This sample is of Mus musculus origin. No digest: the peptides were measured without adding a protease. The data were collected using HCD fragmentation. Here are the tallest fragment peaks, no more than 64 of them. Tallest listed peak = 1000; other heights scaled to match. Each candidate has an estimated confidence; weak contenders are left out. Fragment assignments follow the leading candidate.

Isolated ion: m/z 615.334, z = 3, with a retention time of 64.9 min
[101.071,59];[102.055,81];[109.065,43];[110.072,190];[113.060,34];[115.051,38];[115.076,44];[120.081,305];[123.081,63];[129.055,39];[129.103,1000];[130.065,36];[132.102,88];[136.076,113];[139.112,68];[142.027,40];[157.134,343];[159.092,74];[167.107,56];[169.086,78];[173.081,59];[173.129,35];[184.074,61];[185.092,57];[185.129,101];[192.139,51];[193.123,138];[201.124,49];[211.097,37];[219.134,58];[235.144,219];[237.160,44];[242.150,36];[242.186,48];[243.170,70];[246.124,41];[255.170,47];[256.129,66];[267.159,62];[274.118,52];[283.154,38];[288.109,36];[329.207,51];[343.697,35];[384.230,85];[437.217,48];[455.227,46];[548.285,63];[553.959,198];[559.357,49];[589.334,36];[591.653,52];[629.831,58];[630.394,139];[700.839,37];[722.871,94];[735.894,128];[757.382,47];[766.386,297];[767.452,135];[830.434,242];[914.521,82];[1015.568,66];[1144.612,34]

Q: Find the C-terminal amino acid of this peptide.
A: That is leucine or isoleucine (L/I).

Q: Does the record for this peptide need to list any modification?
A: No, none to report.

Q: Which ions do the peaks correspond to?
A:
132.102  y1
219.134  y2
559.357  y5
630.394  y6
767.452  y7
384.230  y7^2
914.521  y8
1015.568  y9
1144.612  y10
629.831  y11^2
722.871  y12^2
766.386  y13^2
830.434  y14^2
553.959  y14^3
591.653  y15^3
185.129  b2
201.124  y2-H2O
757.382  y13-H2O^2
157.134  a2
242.186  internal LK
246.124  internal SW-CO
274.118  internal SW
102.055  immonium E
110.072  immonium H
120.081  immonium F
159.092  immonium W

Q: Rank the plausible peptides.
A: ALKSWNETFHARLASL, probability 99%